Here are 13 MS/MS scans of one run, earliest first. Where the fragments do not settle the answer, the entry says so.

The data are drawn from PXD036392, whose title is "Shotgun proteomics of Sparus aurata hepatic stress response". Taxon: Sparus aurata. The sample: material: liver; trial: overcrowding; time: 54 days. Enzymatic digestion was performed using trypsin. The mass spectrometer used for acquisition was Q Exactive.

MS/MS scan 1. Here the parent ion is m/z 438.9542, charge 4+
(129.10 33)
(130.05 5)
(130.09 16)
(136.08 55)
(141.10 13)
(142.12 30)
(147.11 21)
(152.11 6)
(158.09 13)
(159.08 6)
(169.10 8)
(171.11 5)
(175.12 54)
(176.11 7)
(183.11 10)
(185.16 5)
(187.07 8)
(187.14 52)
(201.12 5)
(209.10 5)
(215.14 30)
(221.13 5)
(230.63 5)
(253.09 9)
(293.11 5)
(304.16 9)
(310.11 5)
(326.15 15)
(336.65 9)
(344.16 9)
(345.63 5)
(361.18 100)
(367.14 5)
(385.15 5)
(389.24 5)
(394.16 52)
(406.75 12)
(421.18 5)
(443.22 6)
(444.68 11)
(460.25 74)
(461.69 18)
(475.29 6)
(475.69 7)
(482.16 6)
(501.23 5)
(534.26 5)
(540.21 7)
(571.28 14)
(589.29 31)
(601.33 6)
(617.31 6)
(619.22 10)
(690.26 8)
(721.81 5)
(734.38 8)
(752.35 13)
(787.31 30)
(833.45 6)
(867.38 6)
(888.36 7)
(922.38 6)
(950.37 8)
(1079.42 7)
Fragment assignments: [(175.12, "y1"), (304.16, "y2"), (361.18, "y3"), (460.25, "y4"), (230.63, "y4++"), (589.29, "y5"), (752.35, "y6"), (867.38, "y7"), (215.14, "b2"), (501.23, "b9++"), (158.09, "y1-NH3"), (344.16, "y3-NH3"), (443.22, "y4-NH3"), (571.28, "y5-H2O"), (617.31, "b6-H2O"), (187.14, "a2"), (141.10, "PA-CO internal"), (159.08, "GE-CO internal"), (169.10, "PA internal"), (187.07, "GE internal"), (209.10, "AH internal"), (253.09, "HD internal"), (293.11, "YE internal"), (367.14, "DHN internal"), (421.18, "PAHD internal"), (482.16, "DHND internal"), (136.08, "Y immonium")]
Top candidate: ITPAHDHNDYEVGER
Assignment confidence: 0.99
Theoretical neutral mass: 1751.7863 Da
Backbone bonds with an ion: 8 of 14
Protein match: Valine--tRNA ligase (VARS1, A0A671YKS2)

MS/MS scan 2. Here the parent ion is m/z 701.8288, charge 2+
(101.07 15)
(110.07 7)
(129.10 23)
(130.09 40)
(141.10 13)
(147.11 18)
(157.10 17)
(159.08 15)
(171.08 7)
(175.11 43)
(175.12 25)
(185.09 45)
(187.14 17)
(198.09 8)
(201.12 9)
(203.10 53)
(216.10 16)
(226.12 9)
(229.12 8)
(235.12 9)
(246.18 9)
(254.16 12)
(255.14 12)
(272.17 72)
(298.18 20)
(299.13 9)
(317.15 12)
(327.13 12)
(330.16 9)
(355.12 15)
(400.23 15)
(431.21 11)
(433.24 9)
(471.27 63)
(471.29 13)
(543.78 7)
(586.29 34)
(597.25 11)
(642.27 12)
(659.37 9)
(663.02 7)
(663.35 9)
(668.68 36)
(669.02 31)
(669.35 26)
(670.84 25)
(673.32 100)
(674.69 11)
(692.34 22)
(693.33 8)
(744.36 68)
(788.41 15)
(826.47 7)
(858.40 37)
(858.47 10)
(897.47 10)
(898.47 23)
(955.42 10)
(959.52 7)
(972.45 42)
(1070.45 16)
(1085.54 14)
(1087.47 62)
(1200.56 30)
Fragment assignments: [(175.12, "y1"), (272.17, "y2"), (400.23, "y3"), (471.27, "y4"), (586.29, "y5"), (673.32, "y6"), (744.36, "y7"), (858.40, "y8"), (972.45, "y9"), (1087.47, "y10"), (1200.56, "y11"), (203.10, "b2"), (431.21, "b4"), (254.16, "y2-H2O"), (255.14, "y2-NH3"), (955.42, "y9-NH3"), (1070.45, "y10-NH3"), (185.09, "b2-H2O"), (298.18, "b3-H2O"), (642.27, "b6-NH3"), (175.11, "a2"), (159.08, "AS internal"), (201.12, "LD-CO internal"), (226.12, "QP internal"), (229.12, "LD internal"), (330.16, "TLD internal"), (101.07, "Q immonium")]
Top candidate: TTLDNNASDAQPR
Assignment confidence: 0.99
Theoretical neutral mass: 1401.6484 Da
Backbone bonds with an ion: 11 of 12
Protein match: KN motif and ankyrin repeat domains 1a (KANK1, A0A671WN51)
Further peaks fit a co-eluting peptide: QSTPAEETSPQVK, charge 2, m/z 701.35; its peaks: y1 147.11, b2 216.10, y2 246.18, b3 317.15, y4 471.29, y6 659.37, y7 788.41, y10 1085.54

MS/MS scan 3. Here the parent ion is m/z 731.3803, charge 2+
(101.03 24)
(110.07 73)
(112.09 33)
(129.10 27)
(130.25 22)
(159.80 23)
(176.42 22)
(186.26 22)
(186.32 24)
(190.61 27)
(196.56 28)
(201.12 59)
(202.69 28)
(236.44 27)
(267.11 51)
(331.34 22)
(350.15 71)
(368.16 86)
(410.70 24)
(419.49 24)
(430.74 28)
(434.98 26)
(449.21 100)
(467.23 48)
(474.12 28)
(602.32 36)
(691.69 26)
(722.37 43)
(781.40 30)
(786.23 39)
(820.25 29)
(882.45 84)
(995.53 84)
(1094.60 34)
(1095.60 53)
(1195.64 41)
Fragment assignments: [(781.40, "y7"), (882.45, "y8"), (995.53, "y9"), (1094.60, "y10"), (1195.64, "y11"), (267.11, "b2"), (368.16, "b3"), (467.23, "b4"), (350.15, "b3-H2O"), (449.21, "b4-H2O"), (722.37, "prec-H2O++"), (201.12, "TV internal"), (110.07, "H immonium"), (112.09, "R-NH3 immonium")]
Top candidate: [Acetyl]-SHTVITTTTTTTR
Assignment confidence: 0.90
Theoretical neutral mass: 1460.7471 Da
Backbone bonds with an ion: 5 of 12
Protein match: CKLF-like MARVEL transmembrane domain containing 7 (cmtm7, A0A671X080)

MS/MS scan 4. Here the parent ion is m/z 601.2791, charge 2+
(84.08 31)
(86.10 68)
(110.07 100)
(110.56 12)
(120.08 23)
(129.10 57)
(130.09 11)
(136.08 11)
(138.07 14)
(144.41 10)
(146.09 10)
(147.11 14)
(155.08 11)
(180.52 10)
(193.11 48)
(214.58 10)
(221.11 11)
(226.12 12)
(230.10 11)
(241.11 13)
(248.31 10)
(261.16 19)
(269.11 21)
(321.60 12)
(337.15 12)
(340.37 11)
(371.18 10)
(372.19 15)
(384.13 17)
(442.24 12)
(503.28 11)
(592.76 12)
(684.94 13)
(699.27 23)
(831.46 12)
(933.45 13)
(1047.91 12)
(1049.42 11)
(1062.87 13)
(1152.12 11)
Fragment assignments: [(147.11, "y1"), (261.16, "y2"), (503.28, "y4"), (933.45, "y8"), (269.11, "b2"), (384.13, "b3"), (699.27, "b6"), (129.10, "y1-H2O"), (130.09, "y1-NH3"), (372.19, "y3-H2O"), (241.11, "a2"), (84.08, "K-NH3 immonium"), (86.10, "L/I immonium"), (110.07, "H immonium")]
Top candidate: HMDLSDLENK
Assignment confidence: 0.99
Theoretical neutral mass: 1200.5445 Da
Backbone bonds with an ion: 5 of 9
Protein match: 2-amino-3-ketobutyrate coenzyme A ligase, mitochondrial (GCAT, A0A671YMF8)

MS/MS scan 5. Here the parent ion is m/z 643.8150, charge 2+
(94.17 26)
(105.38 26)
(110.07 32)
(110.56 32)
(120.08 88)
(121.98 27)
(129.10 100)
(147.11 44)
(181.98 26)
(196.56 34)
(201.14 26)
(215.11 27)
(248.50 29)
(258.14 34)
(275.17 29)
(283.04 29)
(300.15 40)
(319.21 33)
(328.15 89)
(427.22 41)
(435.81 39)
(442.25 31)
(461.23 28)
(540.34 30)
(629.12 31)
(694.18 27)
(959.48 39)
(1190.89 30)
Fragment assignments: [(147.11, "y1"), (275.17, "y2"), (461.23, "y4"), (959.48, "y9"), (328.15, "b3"), (427.22, "b4"), (129.10, "y1-H2O"), (258.14, "y2-NH3"), (300.15, "a3")]
Top candidate: [Acetyl]-ADVVAEQAADQK
Assignment confidence: 0.90
Theoretical neutral mass: 1285.6150 Da
Backbone bonds with an ion: 5 of 11
Protein match: Methionine aminopeptidase 2 (METAP2, A0A671WX45)

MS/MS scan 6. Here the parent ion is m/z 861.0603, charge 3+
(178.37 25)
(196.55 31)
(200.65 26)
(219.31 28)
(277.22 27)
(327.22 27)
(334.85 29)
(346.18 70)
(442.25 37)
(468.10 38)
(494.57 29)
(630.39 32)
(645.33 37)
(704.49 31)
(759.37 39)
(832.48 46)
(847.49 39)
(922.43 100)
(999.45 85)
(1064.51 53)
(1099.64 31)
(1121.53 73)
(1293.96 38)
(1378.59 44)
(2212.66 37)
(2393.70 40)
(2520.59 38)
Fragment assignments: [(346.18, "y3"), (645.33, "y6"), (759.37, "y7"), (922.43, "y8"), (1064.51, "y10"), (1121.53, "y11"), (999.45, "b8")]
Top candidate: ATQSYRYEPSNYGAAYNAIDGNR
Assignment confidence: 0.90
Theoretical neutral mass: 2580.1629 Da
Backbone bonds with an ion: 7 of 22
Protein match: F-lectin (A0A190KRF1)

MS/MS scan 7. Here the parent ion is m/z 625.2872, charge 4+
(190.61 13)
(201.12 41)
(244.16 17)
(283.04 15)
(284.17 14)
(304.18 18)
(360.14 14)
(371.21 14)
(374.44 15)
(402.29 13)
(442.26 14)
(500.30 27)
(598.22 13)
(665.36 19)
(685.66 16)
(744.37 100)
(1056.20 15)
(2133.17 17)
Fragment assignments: [(284.17, "y2"), (304.18, "b2"), (500.30, "b4"), (744.37, "b6")]
Top candidate: RFPVEDIPDDEQEC[Carbamidomethyl]ANWLHK
Assignment confidence: 0.60

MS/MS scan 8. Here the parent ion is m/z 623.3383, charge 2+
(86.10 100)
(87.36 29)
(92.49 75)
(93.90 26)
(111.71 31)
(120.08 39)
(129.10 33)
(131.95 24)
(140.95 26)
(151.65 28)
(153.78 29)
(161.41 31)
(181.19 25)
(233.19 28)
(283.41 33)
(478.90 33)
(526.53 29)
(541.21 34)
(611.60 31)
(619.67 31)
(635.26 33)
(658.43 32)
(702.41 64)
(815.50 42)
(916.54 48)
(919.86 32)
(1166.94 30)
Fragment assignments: [(702.41, "y6"), (815.50, "y7"), (916.54, "y8"), (86.10, "L/I immonium")]
Top candidate: EAETLLETIAR
Assignment confidence: 0.90
Theoretical neutral mass: 1244.6612 Da
Backbone bonds with an ion: 3 of 10
Protein match: Solute carrier family 22 member 16 (slc22a16, A0A671X3F6)

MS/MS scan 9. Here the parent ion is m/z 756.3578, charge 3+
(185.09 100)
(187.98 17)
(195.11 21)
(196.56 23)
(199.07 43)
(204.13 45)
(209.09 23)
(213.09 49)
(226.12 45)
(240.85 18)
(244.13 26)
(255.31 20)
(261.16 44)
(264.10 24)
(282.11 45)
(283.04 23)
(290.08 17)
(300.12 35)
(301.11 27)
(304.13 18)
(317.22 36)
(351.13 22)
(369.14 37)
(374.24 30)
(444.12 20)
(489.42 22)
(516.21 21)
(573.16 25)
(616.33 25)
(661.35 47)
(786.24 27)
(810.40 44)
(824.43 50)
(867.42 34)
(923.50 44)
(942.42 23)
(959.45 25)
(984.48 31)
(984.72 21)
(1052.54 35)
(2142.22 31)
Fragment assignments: [(261.16, "y2"), (374.24, "y3"), (661.35, "y6"), (810.40, "y14++"), (867.42, "y15++"), (984.48, "y17++"), (213.09, "b2"), (300.12, "b3"), (244.13, "y2-NH3"), (282.11, "b3-H2O"), (369.14, "b4-H2O"), (516.21, "b5-H2O"), (185.09, "a2")]
Top candidate: DPSSFNPDRFLNTDGTELNK
Assignment confidence: 0.90
Theoretical neutral mass: 2266.0502 Da
Backbone bonds with an ion: 7 of 19
Protein match: Cytochrome P450 1A1 (cyp1a1, O42457)

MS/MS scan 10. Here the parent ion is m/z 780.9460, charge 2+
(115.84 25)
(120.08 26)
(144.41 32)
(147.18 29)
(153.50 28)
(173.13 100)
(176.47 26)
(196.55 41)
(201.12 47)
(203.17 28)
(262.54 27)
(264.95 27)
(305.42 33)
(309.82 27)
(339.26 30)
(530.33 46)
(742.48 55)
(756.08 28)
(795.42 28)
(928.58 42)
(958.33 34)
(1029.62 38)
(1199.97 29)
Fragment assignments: [(530.33, "y5"), (742.48, "y7"), (928.58, "y9"), (1029.62, "y10"), (201.12, "b2"), (173.13, "a2")]
Top candidate: SLTTETSVIVAALQK
Assignment confidence: 0.90
Theoretical neutral mass: 1559.8770 Da
Backbone bonds with an ion: 5 of 14
Protein match: Small RNA binding exonuclease protection factor La (SSB, A0A671YSQ5)

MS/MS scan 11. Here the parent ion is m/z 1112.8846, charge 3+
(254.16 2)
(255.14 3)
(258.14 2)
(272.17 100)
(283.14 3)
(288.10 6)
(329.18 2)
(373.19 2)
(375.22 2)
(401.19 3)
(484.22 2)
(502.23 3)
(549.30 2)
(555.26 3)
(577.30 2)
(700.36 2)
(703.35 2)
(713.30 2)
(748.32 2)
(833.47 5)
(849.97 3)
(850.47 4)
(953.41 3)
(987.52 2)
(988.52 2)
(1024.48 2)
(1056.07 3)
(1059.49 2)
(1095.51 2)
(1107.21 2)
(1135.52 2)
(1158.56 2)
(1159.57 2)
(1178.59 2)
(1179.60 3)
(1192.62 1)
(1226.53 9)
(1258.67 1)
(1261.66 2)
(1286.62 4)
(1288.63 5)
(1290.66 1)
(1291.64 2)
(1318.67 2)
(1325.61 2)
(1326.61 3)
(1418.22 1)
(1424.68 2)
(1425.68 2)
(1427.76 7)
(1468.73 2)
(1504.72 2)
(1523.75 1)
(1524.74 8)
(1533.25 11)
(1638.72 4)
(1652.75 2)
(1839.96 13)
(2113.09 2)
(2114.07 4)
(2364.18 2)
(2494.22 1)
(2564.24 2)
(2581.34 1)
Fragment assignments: [(272.17, "y2"), (1258.67, "y12"), (849.97, "y16++"), (1056.07, "y20++"), (1192.62, "y22++"), (1418.22, "y26++"), (1468.73, "y27++"), (288.10, "b2"), (401.19, "b3"), (502.23, "b4"), (953.41, "b8"), (1226.53, "b10"), (1638.72, "b14"), (1533.25, "b28++"), (254.16, "y2-H2O"), (255.14, "y2-NH3"), (484.22, "b4-H2O"), (555.26, "b5-H2O"), (1524.74, "b28-NH3++"), (373.19, "a3"), (1107.21, "prec-NH3+++"), (329.18, "NLT internal"), (850.47, "y16++ 13C")]
Top candidate: [Acetyl]-MNLTAENHC[Carbamidomethyl]IPLSDGNRIPLLGLGTYGDPR
Assignment confidence: 0.90
Theoretical neutral mass: 3335.6391 Da
Backbone bonds with an ion: 8 of 29
Protein match: NADP-dependent oxidoreductase domain-containing protein (LOC115587196, A0A671YVG5)
Further peaks fit a co-eluting peptide: TVC[Carbamidomethyl]IYGHLDVQPANIDDGWDTEPFTLVEK, charge 3, m/z 1111.53; its peaks: y3 375.22, y7 833.47, b9 1059.49, b10 1158.56, y10 1178.59, b11 1286.62

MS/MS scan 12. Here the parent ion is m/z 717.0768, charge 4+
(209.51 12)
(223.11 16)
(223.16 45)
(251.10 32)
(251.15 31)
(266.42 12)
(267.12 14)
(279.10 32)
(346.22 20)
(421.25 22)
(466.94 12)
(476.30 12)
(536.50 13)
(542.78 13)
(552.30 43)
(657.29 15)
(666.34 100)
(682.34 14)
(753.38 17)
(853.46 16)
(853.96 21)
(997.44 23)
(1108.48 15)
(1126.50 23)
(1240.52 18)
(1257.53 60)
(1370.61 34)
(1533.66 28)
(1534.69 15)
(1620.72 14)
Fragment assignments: [(753.38, "y6"), (997.44, "y8"), (1126.50, "y9"), (1257.53, "y10"), (1370.61, "y11"), (1533.66, "y12"), (1620.72, "y13"), (251.15, "b2"), (421.25, "b4"), (552.30, "b5"), (666.34, "b6"), (1108.48, "y9-H2O"), (346.22, "b3-H2O"), (223.16, "a2"), (223.11, "SY-CO internal"), (251.10, "SY internal"), (279.10, "DY internal")]
Top candidate: HILGMNVADYMSYLMEEDEDAYKK
Assignment confidence: 0.90
Theoretical neutral mass: 2864.2707 Da
Backbone bonds with an ion: 11 of 23
Protein match: Large ribosomal subunit protein uL18 (RPL5, A0A671XQT6)

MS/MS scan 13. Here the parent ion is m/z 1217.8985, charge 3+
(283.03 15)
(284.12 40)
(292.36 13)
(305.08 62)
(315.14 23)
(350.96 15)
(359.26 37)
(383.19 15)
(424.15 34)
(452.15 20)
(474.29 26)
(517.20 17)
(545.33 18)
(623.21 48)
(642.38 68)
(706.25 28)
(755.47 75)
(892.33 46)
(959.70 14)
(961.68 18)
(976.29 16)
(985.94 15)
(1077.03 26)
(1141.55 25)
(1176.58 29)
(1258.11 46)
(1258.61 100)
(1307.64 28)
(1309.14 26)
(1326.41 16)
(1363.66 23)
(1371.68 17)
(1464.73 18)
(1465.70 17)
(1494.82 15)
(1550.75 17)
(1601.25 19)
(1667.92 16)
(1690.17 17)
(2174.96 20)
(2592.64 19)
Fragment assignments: [(359.26, "y3"), (474.29, "y4"), (545.33, "y5"), (642.38, "y6"), (755.47, "y7"), (1077.03, "y18++"), (1176.58, "y20++"), (1258.11, "y21++"), (1307.64, "y22++"), (1371.68, "y23++"), (305.08, "b2"), (452.15, "b3"), (623.21, "b5"), (706.25, "b6-H2O"), (892.33, "b7-H2O"), (424.15, "a3"), (284.12, "PAD internal"), (315.14, "WQ internal"), (383.19, "PADV internal"), (1258.61, "y21++ 13C")]
Top candidate: [Acetyl]-M[Oxidation]DFNGTWQVYAQENYEEFLRAMDLPADVIK
Assignment confidence: 0.90
Theoretical neutral mass: 3650.6698 Da
Backbone bonds with an ion: 13 of 29
Protein match: Fatty acid binding protein 10a, liver basic (fabp10a, A0A671W918)